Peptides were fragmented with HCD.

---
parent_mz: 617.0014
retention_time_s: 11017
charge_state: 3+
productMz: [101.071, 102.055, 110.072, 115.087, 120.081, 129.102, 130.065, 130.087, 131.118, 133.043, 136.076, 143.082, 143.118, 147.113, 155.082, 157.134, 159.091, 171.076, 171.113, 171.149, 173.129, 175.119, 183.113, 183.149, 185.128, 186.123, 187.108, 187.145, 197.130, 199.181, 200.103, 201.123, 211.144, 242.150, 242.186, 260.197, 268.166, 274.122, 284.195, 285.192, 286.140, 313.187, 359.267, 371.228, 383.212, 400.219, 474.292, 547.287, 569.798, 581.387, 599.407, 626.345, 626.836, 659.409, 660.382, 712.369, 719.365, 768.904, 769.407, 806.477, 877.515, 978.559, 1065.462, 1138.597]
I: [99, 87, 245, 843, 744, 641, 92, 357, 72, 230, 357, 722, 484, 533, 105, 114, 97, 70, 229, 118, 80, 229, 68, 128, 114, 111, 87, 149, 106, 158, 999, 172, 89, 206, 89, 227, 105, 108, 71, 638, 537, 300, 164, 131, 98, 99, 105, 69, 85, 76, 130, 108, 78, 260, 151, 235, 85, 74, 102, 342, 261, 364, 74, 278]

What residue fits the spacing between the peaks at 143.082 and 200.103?
The interval measures 57.021 and matches glycine (G), residue mass 57.021.

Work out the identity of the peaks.
147.113 [y1+ +K]; 260.197 [y2+ +L]; 359.267 [y3+ +V]; 474.292 [y4+ +D]; 659.409 [y6+ +GK]; 806.477 [y7+ +F]; 877.515 [y8+ +A]; 978.559 [y9+ +T]; 1138.597 [y10+ +C[+57.0215]]; 569.798 [y10++]; 626.345 [y11++ +L]; 712.369 [y13++ +GD]; 768.904 [y14++ +I]; 143.082 [b2+ +AA]; 200.103 [b3+ +G]; 313.187 [b4+ +L]; 129.102 [y1-H2O+]; 130.087 [y1-NH3+]; 242.186 [y2-H2O+]; 115.087 [a2+]; 285.192 [a4+]; 143.118 [GL-CO internal]; 171.113 [GL internal]; 186.123 [GK internal]; 242.150 [AGL internal]; 274.122 [LC[+57.0215] internal]; 284.195 [GLI internal]; 286.140 [IGD internal]; 400.219 [GKDV internal]; 120.081 [immonium F]; 133.043 [immonium C(cam)]; 769.407 [y14++ 13C]

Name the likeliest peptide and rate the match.
AAGLIGDLC[+57.0215]TAFGKDVLK
Confidence: 99%

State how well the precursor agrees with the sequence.
Theoretical m/z = 617.0011, thus error = +0.5 ppm.